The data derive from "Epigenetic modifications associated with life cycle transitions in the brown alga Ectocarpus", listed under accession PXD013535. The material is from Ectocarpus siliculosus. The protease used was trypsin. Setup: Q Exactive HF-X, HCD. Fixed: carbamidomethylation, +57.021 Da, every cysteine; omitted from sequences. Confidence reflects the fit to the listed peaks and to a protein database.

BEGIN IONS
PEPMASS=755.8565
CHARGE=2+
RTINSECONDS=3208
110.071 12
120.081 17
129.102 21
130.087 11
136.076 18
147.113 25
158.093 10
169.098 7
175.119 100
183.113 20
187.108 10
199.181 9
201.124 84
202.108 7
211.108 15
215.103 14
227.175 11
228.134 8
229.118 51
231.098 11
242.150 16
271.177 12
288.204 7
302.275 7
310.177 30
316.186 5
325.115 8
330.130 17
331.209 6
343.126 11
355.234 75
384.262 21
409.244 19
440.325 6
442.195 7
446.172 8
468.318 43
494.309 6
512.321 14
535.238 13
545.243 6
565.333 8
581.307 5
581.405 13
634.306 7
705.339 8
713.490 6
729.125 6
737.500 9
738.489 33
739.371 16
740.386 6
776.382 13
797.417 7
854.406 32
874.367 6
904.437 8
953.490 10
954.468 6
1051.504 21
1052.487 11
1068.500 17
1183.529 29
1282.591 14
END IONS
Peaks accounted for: 147.113 is y1 +K; 535.238 is y5; 634.306 is y6 +V; 705.339 is y7 +A; 776.382 is y8 +A; 904.437 is y9 +Q; 1051.504 is y10 +F; 129.102 is y1-H2O; 130.087 is y1-NH3; 187.108 is y2-NH3; 343.126 is b4-H2O; 442.195 is b5-H2O; 120.081 is F immonium
Assignment: GDTSVFQAAVSEDGK, 90%
Mods: none; Mass error: +2.5 ppm; Intensity explained: 16%; Backbone bonds with an ion: 7 of 14; Organism: Ectocarpus siliculosus; Precursor neutral mass: 1509.698 Da; Residues whose order the peaks leave open: G1-V5, S11-G14